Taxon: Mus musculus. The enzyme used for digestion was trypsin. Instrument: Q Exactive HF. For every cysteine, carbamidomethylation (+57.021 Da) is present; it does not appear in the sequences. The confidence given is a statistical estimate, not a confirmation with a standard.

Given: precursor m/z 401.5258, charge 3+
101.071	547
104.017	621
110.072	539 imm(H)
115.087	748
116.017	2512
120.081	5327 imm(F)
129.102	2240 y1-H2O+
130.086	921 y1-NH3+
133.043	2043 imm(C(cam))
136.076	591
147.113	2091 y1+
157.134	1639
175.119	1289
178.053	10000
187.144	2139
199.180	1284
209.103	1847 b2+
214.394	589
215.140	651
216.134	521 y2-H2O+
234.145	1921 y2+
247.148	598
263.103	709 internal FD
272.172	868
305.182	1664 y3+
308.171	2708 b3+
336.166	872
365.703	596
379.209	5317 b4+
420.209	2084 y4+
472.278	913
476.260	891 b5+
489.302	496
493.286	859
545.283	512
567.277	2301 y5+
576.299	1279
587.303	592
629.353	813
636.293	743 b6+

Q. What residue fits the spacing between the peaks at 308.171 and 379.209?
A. The two peaks differ by 71.038; this matches alanine (A), residue mass 71.037.

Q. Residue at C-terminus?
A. K = lysine.

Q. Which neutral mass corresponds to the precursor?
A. 1201.556 Da. Working: subtract the proton mass 1.00728 from the m/z, then multiply by 3.

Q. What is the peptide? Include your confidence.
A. {"AHVAPCFDASK": "very high, 99%"}

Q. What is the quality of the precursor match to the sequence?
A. The calculated m/z comes out at 401.5256, for an error of +0.5 ppm.